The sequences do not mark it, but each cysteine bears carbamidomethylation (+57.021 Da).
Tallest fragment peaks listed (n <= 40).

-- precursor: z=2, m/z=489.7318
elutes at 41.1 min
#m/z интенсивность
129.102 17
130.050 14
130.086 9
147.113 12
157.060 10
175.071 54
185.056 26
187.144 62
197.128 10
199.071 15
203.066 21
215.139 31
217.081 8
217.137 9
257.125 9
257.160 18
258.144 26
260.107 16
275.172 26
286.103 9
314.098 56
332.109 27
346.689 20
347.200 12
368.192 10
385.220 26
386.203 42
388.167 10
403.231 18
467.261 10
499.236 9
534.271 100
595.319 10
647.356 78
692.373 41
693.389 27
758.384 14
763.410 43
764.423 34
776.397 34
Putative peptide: DSEIMQQK [99%]
Elemental formula: C39H67N11O16S | Precursor mass error: +0.3 ppm | Intensity explained: 65% | Bond coverage: 6 of 7 | Protein match: Small EDRK-rich factor 2 (SERF2, P84101) | Location: 40-47 | Residues whose order the peaks leave open: D1-S2
What each peak is:
- y_1-H2O+, 129.102
- y_1-NH3+, 130.086
- y_1+, 147.113
- a_2+, 175.071
- b_2-H2O+, 185.056
- int SE-H2O, 199.071
- b_2+, 203.066
- int SE, 217.081
- int QQ, 257.125
- y_2-H2O+, 257.160
- y_2-NH3+, 258.144
- int MQ, 260.107
- y_2+, 275.172
- b_3-H2O+, 314.098
- b_3+, 332.109
- y_3-H2O+, 385.220
- y_3-NH3+, 386.203
- int MQQ, 388.167
- y_3+, 403.231
- y_4+, 534.271
- y_5+, 647.356
- y_6-H2O+, 758.384
- y_6+, 776.397

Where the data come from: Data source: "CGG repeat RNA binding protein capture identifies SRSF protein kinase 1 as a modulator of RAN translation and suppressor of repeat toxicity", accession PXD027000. In terms of species, the sample is from Homo sapiens. Triplex SILAC HEK293T, PP7-tagged RNA baits captured with PCP-3xFLAG on M2 FLAG beads; on-bead DTT reduction and trypsin digestion; 50 cm PepMap C18 nano-LC, 180 min gradient; Orbitrap Fusion. Experimental condition: strain: HEK293T; material: cells; extract: FLAG pull-down of PP7-tagged RNA. Enzymatic digestion was performed using trypsin. The mass spectrometer used was Orbitrap Fusion, with HCD as the fragmentation method.